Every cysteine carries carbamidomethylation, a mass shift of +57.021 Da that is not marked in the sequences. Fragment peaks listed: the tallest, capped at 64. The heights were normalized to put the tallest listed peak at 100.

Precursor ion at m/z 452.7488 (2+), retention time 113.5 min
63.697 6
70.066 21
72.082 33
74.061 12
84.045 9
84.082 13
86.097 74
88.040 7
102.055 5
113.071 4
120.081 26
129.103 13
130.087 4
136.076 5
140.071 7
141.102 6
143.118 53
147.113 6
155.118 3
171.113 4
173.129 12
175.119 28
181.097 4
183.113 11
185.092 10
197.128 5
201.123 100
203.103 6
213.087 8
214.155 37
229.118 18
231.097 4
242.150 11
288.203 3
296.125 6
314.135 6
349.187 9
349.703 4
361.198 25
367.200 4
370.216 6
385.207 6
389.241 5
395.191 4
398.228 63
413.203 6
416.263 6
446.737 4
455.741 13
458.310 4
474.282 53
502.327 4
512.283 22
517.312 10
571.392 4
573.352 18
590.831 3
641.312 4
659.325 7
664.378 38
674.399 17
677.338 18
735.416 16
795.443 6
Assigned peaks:
175.119 → y1 +R
361.198 → y2 +W
474.282 → y3 +L
573.352 → y4 +V
674.399 → y5 +T
231.097 → b2 +ET
213.087 → b2-H2O
314.135 → b3-H2O
413.203 → b4-H2O
102.055 → a1
203.103 → a2
72.082 → Imm-V
74.061 → Imm-T
84.045 → Imm-E-H2O
86.097 → Imm-L/I
Assignment: ETTVLWR
Probability: 95%
Close rivals: none
Modifications: none; Calculated monoisotopic mass: 903.4814 Da; Explained intensity: 32%; Cleavages seen: 5 of 6; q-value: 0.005

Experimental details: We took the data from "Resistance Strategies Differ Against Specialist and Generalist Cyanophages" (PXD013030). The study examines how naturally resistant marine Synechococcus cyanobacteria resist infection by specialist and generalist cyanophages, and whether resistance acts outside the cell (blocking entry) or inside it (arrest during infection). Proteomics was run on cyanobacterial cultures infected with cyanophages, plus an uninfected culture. Sample conditions: organism: Synechococcus; treatment: cyanophage infection. The protease here was trypsin. Instrument: Q Exactive (fragmentation by HCD).